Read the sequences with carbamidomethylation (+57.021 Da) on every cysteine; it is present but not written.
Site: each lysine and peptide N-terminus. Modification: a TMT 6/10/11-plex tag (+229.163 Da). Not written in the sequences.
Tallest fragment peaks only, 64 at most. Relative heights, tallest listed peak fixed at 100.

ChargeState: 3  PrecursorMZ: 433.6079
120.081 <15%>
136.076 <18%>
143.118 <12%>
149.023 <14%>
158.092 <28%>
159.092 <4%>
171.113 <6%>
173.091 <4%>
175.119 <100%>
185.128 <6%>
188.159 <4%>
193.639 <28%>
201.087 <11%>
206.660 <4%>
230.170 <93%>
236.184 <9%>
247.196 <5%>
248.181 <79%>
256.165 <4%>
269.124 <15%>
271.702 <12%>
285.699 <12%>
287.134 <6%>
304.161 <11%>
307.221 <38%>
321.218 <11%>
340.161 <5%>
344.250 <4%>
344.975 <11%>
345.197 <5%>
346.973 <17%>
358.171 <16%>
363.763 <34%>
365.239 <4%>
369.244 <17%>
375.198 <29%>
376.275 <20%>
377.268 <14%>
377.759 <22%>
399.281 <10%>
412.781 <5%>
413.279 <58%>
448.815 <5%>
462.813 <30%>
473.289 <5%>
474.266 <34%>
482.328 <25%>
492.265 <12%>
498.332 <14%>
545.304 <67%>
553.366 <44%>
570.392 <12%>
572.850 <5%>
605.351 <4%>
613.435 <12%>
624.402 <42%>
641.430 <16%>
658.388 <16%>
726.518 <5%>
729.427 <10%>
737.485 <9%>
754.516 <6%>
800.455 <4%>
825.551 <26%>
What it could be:
  RLAAIAVAER (prob. 0.99)
Elemental formula: C54[13C]4H104N17[15N]O15 | Share of listed intensity explained: 69% | Bond coverage: 9 of 9 | Protein match: 3'-5' RNA helicase YTHDC2 (YTHDC2, Q9H6S0) | Residues: 250-259 | Organism: Homo sapiens | Measured neutral mass: 1297.802 Da
Peak assignments: y1+ = 175.119 | tag ion = 230.170 | y5+ = 545.304 | b6++ = 413.279 | b3-NH3+ = 553.366 | b4-NH3+ = 624.402 | y4+ = 474.266 | b7++ = 462.813 | y3+ = 375.198 | y1-NH3+ = 158.092 | b1++ = 193.639 | b6+ = 825.551 | b2-NH3+ = 482.328 | b5++ = 377.759 | b5-NH3++ = 369.244 | y6+ = 658.388 | b4+ = 641.430 | y3-NH3+ = 358.171 | b8++ = 498.332 | b3++ = 285.699 | int AV-CO = 143.118 | b3+ = 570.392 | a4+ = 613.435 | b4++ = 321.218 | int AE = 201.087 | y2+ = 304.161 | y7+ = 729.427 | b5-NH3+ = 737.485 | b5+ = 754.516 | y2-NH3+ = 287.134 | int AV = 171.113 | int LA = 185.128 | a5+ = 726.518 | int LAA = 256.165 | int AE-CO = 173.091 | y8+ = 800.455

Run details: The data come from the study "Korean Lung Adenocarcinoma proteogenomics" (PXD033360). Material from Homo sapiens was analysed. The protease used was trypsin. The fragmentation method was HCD, and the measurements were made on Q Exactive.